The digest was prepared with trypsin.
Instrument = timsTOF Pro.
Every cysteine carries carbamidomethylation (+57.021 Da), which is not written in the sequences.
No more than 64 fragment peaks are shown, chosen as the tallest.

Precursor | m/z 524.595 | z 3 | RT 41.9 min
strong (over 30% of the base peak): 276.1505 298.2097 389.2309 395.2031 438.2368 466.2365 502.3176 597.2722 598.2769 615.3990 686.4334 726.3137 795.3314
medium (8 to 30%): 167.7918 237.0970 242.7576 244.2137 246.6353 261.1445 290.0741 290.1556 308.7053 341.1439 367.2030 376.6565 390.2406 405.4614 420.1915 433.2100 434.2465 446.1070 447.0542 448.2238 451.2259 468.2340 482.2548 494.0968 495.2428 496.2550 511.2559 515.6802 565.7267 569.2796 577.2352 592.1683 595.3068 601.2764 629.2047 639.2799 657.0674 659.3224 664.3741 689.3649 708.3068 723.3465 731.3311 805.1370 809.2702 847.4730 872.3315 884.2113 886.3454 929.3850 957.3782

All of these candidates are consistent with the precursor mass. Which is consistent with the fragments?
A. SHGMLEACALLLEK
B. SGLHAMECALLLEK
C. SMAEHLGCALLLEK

B; SGLHAMECALLLEK. For the b and y ions, the match counts are 7 for A, 10 for B and 7 for C.

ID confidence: confident, 99%
Peak annotations:
y2: 276.1505
ALL internal: 298.2097
a4: 367.2030
y3: 389.2309
b4: 395.2031
a5: 438.2368
b5-H2O: 448.2238
b5: 466.2365
y4: 502.3176
a6: 569.2796
b6: 597.2722
y5: 615.3990
y6: 686.4334
b7-H2O: 708.3068
b7: 726.3137
b8: 886.3454
a9: 929.3850
b9: 957.3782